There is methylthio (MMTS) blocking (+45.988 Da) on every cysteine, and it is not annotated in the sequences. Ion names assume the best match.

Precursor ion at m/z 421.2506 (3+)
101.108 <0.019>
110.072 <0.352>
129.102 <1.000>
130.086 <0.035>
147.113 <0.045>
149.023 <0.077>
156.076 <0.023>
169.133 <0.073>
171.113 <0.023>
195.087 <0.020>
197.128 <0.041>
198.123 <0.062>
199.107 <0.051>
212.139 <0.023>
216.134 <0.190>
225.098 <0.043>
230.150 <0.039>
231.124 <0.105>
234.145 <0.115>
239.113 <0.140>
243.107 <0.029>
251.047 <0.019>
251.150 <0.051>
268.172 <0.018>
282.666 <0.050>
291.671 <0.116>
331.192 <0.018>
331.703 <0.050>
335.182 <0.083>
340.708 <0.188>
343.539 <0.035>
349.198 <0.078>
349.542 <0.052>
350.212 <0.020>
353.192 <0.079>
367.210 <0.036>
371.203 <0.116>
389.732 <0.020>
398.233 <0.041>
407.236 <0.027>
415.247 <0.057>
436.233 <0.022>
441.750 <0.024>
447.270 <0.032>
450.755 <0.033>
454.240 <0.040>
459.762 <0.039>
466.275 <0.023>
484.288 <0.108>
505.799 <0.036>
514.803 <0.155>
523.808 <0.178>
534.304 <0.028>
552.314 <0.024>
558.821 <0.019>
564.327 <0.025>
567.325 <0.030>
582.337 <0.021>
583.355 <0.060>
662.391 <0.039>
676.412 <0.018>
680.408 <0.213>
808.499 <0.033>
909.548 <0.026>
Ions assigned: 147.113 is y1, 234.145 is y2, 371.203 is y3, 484.288 is y4, 583.355 is y5, 680.408 is y6, 340.708 is y6 2+, 808.499 is y7, 909.548 is y8, 523.808 is y9 2+, 349.542 is y9 3+, 216.134 is b2, 353.192 is b3, 454.240 is b4, 582.337 is b5, 291.671 is b5 2+, 389.732 is b7 2+, 514.803 is b9 2+, 129.102 is y1-H2O, 130.086 is y1-NH3, 466.275 is y4-H2O, 331.703 is y6-H2O 2+, 198.123 is b2-H2O, 199.107 is b2-NH3, 335.182 is b3-H2O, 436.233 is b4-H2O, 564.327 is b5-H2O, 282.666 is b5-H2O 2+, 331.192 is b6-H2O 2+, 505.799 is b9-H2O 2+, 415.247 is precursor-H2O 3+, 169.133 is int. PV-CO, 197.128 is int. PV, 212.139 is int. TK-H2O, 225.098 is int. HS, 230.150 is int. TK, 239.113 is int. HT, 251.150 is int. IH, 349.198 is int. KHT-H2O, 367.210 is int. KHT, 447.270 is int. PVIH, 534.304 is int. PVIHS, 101.108 is imm. K, 110.072 is imm. H
Putative IDs:
  SKHTKPVIHSK: 0.99
Molecular formula: C56H96N18O15 | Theoretical neutral mass: 1260.7303 Da | Error: -0.2 ppm | Share of listed intensity explained: 86% | Bond coverage: 9 of 10 | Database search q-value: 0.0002 | Species: Homo sapiens | Observed mass: 1260.730 Da | Stretches of unproven order: S1-K2

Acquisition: organism=Homo sapiens. Recorded for this sample: strain: HEK293T; material: cells (anti-FLAG immunoprecipitate); time: 48 h after transfection. Digestion enzyme: trypsin. Mass spectrometer Q Exactive, fragmentation HCD.